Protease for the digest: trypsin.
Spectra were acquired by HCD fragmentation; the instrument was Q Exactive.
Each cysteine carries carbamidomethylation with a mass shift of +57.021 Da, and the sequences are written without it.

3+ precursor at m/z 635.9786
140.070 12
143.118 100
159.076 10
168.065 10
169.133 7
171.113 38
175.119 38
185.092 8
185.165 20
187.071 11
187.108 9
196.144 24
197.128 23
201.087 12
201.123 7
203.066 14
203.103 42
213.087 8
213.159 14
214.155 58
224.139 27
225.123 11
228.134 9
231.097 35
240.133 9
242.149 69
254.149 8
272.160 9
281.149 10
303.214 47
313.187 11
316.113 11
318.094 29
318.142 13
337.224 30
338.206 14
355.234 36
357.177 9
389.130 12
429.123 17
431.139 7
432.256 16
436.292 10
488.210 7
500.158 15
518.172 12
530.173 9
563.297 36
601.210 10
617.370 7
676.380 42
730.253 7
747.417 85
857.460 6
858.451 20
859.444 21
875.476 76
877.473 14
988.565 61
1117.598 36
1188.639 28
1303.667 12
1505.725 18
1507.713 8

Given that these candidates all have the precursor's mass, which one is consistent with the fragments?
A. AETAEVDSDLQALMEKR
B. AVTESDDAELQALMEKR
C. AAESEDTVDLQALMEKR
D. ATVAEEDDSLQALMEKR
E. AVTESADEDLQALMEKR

B. Matched ions (b and y): 9 for A, 14 for B, 8 for C, 9 for D and 11 for E.

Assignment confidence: very strong
Marked peaks: 143.12 a2, 159.08 int. DA-CO, 171.11 b2, 175.12 y1, 187.07 int. DA, 201.09 int. AE, 201.12 int. VT, 203.07 int. SD, 203.10 int. TE-CO, 213.09 int. TE-H2O, 214.16 int. LQ-CO, 231.10 int. TE, 242.15 int. LQ, 254.15 b3-H2O, 272.16 b3, 303.21 y2, 313.19 int. LQA, 316.11 int. DAE, 318.09 int. SDD, 389.13 int. SDDA, 431.14 int. DDAE, 432.26 y3, 563.30 y4, 676.38 y5, 747.42 y6, 857.46 y7-H2O, 858.45 y7-NH3, 875.48 y7, 988.57 y8, 1117.60 y9, 1188.64 y10, 1303.67 y11, 1505.73 y13